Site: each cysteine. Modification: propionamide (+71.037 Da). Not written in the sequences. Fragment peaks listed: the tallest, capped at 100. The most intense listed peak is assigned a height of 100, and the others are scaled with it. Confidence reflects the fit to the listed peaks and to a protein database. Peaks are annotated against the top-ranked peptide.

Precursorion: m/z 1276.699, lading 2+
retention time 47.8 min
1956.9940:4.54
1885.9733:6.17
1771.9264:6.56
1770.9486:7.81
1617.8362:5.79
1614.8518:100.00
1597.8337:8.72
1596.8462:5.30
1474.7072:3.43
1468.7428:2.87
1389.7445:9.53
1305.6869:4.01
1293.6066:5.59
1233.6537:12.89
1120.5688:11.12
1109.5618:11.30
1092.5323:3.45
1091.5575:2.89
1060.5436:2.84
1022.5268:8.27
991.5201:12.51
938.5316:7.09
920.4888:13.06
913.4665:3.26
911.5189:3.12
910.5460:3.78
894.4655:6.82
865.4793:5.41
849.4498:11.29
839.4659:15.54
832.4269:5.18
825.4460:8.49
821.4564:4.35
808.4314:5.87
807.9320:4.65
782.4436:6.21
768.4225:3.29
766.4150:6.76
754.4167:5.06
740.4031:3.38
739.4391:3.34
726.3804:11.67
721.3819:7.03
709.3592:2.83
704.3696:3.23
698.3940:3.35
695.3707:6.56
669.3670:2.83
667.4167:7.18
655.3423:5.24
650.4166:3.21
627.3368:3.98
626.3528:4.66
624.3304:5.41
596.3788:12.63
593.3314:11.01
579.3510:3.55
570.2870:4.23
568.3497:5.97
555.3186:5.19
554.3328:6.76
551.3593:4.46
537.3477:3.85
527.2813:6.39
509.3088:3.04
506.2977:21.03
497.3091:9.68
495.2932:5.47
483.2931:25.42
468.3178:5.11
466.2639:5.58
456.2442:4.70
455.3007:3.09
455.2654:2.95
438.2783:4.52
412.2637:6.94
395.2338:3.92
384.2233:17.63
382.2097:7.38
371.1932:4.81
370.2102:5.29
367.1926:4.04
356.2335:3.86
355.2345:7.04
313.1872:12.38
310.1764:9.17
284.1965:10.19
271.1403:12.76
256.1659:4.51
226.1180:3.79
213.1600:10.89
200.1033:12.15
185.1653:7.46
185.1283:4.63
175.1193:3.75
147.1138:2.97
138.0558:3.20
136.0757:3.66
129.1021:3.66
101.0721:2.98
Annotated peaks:
147.1138,y1
310.1764,y2
506.2977,y4
593.3314,y5
721.3819,y6
849.4498,y7
920.4888,y8
991.5201,y9
1120.5688,y10
1233.6537,y11
1389.7445,y13
695.3707,y13(2+)
1614.8518,y15
807.9320,y15(2+)
1770.9486,y17
1885.9733,y18
1956.9940,y19
213.1600,b2
284.1965,b3
483.2931,b5
596.3788,b6
667.4167,b7
782.4436,b8
839.4659,b9
938.5316,b10
129.1021,y1-18
704.3696,y6-17
832.4269,y7-17
1596.8462,y15-18
1597.8337,y15-17
395.2338,b4-17
466.2639,b5-17
579.3510,b6-17
821.4564,b9-18
185.1653,a2
455.3007,a5
185.1283,IA internal
200.1033,AQ internal
226.1180,PQ internal
256.1659,ALA internal
271.1403,AQA internal
313.1872,IAQ internal
371.1932,ALAD internal
382.2097,GVPQ internal
384.2233,IAQA internal
495.2932,PQGVI internal
101.0721,Q immonium
136.0757,Y immonium
808.4314,y15(2+) iso1
Call: VIAQALADGVPQGVIEAAQQSPVYK (90%)
Modified residues: none; Molecular formula: C114H186N30O36; Calculated mass: 2551.3646 Da; Matched intensity: 66%; Backbone bonds with an ion: 19 of 24; Observed mass: 2551.383 Da

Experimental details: Digestion protease: trypsin. These spectra were measured on Q Exactive.